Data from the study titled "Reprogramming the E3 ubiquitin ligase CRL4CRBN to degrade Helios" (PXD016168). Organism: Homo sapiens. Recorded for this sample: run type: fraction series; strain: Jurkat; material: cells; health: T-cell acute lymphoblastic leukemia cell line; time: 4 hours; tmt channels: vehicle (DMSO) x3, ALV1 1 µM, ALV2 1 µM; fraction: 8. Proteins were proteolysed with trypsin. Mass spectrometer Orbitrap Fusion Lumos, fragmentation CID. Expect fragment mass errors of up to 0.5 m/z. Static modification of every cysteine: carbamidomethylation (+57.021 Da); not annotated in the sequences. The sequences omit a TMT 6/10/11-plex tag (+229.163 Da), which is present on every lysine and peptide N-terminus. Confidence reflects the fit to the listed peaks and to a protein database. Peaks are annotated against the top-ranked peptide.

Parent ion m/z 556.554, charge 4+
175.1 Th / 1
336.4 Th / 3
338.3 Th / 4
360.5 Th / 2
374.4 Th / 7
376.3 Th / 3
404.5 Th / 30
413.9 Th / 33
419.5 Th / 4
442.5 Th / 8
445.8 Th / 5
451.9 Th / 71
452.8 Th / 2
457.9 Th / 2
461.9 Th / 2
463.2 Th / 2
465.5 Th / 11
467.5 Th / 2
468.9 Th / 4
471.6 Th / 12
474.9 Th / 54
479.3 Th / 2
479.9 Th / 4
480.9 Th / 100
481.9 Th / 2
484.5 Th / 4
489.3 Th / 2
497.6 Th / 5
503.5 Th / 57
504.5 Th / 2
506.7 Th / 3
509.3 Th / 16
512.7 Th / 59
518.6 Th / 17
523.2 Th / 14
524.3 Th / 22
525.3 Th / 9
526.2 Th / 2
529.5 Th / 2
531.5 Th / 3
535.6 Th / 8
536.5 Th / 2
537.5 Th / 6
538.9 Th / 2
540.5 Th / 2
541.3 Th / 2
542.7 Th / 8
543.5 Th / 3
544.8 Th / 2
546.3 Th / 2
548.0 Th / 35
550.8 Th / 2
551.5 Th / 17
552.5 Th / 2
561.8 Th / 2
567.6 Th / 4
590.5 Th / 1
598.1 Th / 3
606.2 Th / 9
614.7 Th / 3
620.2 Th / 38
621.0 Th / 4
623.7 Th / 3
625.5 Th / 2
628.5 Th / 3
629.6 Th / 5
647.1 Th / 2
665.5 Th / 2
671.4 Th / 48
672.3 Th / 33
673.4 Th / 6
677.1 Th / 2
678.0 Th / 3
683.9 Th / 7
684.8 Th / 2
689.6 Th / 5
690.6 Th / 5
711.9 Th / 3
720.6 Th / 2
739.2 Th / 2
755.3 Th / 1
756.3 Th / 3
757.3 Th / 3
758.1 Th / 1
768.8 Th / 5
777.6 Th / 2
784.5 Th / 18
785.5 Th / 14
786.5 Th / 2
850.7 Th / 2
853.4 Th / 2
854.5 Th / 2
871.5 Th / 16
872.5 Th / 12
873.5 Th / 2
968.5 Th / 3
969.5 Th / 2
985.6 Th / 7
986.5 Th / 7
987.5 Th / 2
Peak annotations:
- 338.3: y2 +YR
- 524.3: y3 +W
- 671.4: y4 +F
- 784.5: y5 +L
- 871.5: y6 +S
- 985.6: y7 +N
- 690.6: y11^2
- 523.2: b5^2
- 551.5: b6^2 +G
- 620.2: b7^2 +H
- 413.9: b7^3
- 451.9: b8^3 +N
- 480.9: b9^3 +S
- 518.6: b10^3 +L
- 606.2: y13-H2O^3
- 525.3: y3 M+1
Candidate sequences:
* CKPISGHNSLFWYR (prob. 99%)
Modifications: only the fixed ones
Share of listed intensity explained: 44%
Organism: Homo sapiens